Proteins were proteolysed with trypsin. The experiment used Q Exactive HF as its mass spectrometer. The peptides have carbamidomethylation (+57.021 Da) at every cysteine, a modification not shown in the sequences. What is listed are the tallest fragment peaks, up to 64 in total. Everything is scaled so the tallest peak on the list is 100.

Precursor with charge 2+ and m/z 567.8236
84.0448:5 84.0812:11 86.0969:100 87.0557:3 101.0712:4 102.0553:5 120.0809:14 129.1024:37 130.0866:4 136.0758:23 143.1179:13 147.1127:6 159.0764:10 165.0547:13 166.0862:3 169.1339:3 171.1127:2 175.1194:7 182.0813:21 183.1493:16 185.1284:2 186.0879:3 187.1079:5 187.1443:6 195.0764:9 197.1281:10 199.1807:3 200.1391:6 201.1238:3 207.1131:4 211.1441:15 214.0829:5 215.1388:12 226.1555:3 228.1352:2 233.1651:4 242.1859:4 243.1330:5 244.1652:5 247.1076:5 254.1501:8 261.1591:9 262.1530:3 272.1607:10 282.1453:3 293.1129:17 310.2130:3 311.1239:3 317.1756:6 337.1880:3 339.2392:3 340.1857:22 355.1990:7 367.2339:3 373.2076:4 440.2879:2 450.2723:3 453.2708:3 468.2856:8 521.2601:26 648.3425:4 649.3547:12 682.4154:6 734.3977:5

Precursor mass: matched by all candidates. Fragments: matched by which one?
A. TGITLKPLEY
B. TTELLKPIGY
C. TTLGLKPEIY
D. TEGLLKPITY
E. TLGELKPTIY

A. Matching the b and y ions to the spectrum gives 7 for A, 1 for B, 4 for C, 1 for D and 3 for E.

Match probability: 99%
Peak identities:
84.0448: E-H2O immonium
84.0812: K-NH3 immonium
86.0969: L/I immonium
102.0553: E immonium
136.0758: Y immonium
143.1179: int GI-CO
159.0764: b2
171.1127: int GI
182.0813: y1
183.1493: int PL-CO
187.1443: int IT-CO
197.1281: int IT-H2O
211.1441: int PL
215.1388: int IT
226.1555: int KP
242.1859: int LK
243.1330: int LE
244.1652: a3
254.1501: b3-H2O
272.1607: b3
293.1129: y2-H2O
311.1239: y2
339.2392: int LKP
340.1857: int PLE
355.1990: b4-H2O
373.2076: b4
440.2879: int TLKP
468.2856: b5-H2O
521.2601: y4
649.3547: y5